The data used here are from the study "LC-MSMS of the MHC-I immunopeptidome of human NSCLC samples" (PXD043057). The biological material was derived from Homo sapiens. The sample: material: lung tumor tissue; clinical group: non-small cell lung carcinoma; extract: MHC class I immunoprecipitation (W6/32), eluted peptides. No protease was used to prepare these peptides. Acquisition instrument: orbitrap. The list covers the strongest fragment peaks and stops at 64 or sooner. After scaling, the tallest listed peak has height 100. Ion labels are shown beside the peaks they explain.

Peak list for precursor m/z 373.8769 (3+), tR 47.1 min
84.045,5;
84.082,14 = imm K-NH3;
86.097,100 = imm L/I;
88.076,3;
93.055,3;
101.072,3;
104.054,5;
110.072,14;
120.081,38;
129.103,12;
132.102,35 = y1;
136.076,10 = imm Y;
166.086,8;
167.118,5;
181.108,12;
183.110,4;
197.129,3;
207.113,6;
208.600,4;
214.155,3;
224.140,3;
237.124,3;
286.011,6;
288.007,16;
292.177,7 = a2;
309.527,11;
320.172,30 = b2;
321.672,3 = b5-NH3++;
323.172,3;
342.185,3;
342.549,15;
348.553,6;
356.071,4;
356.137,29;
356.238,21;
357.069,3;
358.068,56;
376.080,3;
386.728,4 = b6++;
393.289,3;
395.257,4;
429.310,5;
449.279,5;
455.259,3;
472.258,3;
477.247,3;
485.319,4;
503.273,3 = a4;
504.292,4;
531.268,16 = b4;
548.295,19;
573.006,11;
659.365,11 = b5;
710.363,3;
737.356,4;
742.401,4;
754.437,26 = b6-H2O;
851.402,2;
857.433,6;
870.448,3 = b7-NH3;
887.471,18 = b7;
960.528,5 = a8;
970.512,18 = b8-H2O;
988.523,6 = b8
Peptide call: RYPNKLDTI - confident
PTMs: none
Formula: C50H82N14O15
Precursor mass error: +0.4 ppm
Species: Homo sapiens
Measured neutral mass: 1118.609 Da
Order not shown by the fragments: R1-Y2, P3-N4